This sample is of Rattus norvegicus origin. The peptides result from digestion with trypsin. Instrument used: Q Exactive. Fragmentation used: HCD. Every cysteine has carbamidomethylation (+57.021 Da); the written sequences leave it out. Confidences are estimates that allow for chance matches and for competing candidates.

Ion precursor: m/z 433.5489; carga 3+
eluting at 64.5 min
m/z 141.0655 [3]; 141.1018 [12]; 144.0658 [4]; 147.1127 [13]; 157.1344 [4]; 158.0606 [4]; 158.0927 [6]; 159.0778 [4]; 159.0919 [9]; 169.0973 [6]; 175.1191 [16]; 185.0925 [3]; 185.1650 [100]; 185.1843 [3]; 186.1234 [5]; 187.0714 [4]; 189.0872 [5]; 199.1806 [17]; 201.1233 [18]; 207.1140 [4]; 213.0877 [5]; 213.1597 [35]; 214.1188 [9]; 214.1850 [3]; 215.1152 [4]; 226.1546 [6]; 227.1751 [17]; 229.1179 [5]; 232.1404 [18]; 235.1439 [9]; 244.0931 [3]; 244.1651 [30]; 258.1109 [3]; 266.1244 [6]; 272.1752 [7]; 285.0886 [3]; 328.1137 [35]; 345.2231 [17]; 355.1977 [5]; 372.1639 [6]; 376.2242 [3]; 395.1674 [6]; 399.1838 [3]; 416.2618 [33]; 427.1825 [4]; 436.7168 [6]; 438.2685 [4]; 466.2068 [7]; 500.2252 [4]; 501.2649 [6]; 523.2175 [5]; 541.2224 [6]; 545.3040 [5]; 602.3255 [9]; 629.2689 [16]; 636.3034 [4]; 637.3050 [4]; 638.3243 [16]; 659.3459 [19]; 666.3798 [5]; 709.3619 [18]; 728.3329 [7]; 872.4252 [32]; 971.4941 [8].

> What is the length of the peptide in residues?
Its length is 13 residues.

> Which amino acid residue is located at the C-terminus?
R, that is, arginine.

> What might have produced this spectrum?
VNPDDVGGEALGR
ID confidence: 99%

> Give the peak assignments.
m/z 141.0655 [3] none; 141.1018 [12] none; 144.0658 [4] none; 147.1127 [13] none; 157.1344 [4] none; 158.0606 [4] none; 158.0927 [6] y1-NH3; 159.0778 [4] none; 159.0919 [9] none; 169.0973 [6] none; 175.1191 [16] y1; 185.0925 [3] none; 185.1650 [100] none; 185.1843 [3] none; 186.1234 [5] a2; 187.0714 [4] none; 189.0872 [5] none; 199.1806 [17] none; 201.1233 [18] none; 207.1140 [4] none; 213.0877 [5] none; 213.1597 [35] none; 214.1188 [9] b2; 214.1850 [3] none; 215.1152 [4] y2-NH3; 226.1546 [6] none; 227.1751 [17] none; 229.1179 [5] none; 232.1404 [18] y2; 235.1439 [9] none; 244.0931 [3] GGE internal; 244.1651 [30] none; 258.1109 [3] GEA internal; 266.1244 [6] none; 272.1752 [7] none; 285.0886 [3] none; 328.1137 [35] PDD internal; 345.2231 [17] y3; 355.1977 [5] none; 372.1639 [6] none; 376.2242 [3] none; 395.1674 [6] none; 399.1838 [3] none; 416.2618 [33] y4; 427.1825 [4] PDDV internal; 436.7168 [6] none; 438.2685 [4] none; 466.2068 [7] none; 500.2252 [4] none; 501.2649 [6] none; 523.2175 [5] b5-H2O; 541.2224 [6] b5; 545.3040 [5] y5; 602.3255 [9] y6; 629.2689 [16] none; 636.3034 [4] none; 637.3050 [4] none; 638.3243 [16] none; 659.3459 [19] y7; 666.3798 [5] none; 709.3619 [18] none; 728.3329 [7] none; 872.4252 [32] none; 971.4941 [8] none.